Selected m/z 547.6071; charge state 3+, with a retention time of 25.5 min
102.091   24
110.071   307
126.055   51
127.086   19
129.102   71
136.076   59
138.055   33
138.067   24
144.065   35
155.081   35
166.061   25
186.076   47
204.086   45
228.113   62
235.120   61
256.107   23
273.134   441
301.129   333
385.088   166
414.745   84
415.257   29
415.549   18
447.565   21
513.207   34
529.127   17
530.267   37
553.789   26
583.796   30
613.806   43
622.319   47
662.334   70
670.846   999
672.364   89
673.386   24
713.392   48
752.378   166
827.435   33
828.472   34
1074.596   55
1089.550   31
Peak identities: immonium H at 110.071, immonium Y at 136.076, PH internal at 235.120, a2 at 273.134, b2 at 301.129, y7 2+ at 414.745, y11 3+ at 447.565, PHYD internal at 513.207, y9 2+ at 553.789, y10-NH3 2+ at 613.806, y10 2+ at 622.319, y11-NH3 2+ at 662.334, y11 2+ at 670.846, y12 2+ at 752.378, y9-NH3 at 1089.550
Interpretation: HYPHYDRPFPRVG 90%
Calculated monoisotopic mass: 1639.8008 Da
Error: -0.8 ppm
Matched intensity: 72%
Bond coverage: 5 of 12
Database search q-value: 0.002
Neutral mass: 1639.799 Da

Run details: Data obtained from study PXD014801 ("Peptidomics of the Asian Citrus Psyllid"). Biological source: Diaphorina citri. The peptides under study were measured in the absence of a protease digestion step. The experiment used Orbitrap Fusion Lumos as its mass spectrometer.